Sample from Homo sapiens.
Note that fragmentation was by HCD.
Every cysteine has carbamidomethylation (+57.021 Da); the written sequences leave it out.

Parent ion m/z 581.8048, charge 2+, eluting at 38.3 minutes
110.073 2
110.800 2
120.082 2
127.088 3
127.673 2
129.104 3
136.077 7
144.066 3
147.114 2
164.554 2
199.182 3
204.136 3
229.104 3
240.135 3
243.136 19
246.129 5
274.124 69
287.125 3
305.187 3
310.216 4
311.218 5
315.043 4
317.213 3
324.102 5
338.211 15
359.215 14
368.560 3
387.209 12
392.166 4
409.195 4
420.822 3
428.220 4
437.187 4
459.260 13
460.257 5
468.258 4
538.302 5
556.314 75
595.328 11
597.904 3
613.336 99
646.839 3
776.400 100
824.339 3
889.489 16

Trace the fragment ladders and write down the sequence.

The neutral mass of the precursor (m/z 581.8048, 2+) is 1161.595 Da.

From a start of water plus a proton (19.018), the y ions read from the C-terminal end:
y1 147.114: +128.096 = K
y2 204.136: +57.022 = G
y3 305.187: +101.051 = T
y5 459.260: +154.073 = a gap consistent with G + P
y6 556.314: +97.054 = P
y7 613.336: +57.022 = G
y8 776.400: +163.064 = Y
y9 889.489: +113.089 = L/I
Remaining mass between the last y ion and MH+: 273.11 = a gap consistent with C(+57.02) + L/I, or S + W

b series, N-terminal residue first, counted from a proton (1.007):
b2 274.124: +273.117 = a gap consistent with C(+57.02) + L/I, or S + W
b3 387.209: +113.085 = L/I

Combined: <273.117>LYGP<154.073>TGK. These steps give only the mass of each gap. L = Leu or Ile.

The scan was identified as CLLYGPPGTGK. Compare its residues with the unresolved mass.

Gap 273.117 -> C(cam)L (273.115)
Gap 154.073 -> PG (154.074)
Whole peptide: calculated 1161.585 Da, measured 1161.595.

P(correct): 0.99
Ions assigned:
- y1, 147.114
- y2, 204.136
- y3, 305.187
- y5, 459.260
- y6, 556.314
- y7, 613.336
- y8, 776.400
- y9, 889.489
- b2, 274.124
- b3, 387.209
- y1-H2O, 129.104
- y6-H2O, 538.302
- y7-H2O, 595.328
- a2, 246.129
- a3, 359.215
- imm. Y, 136.077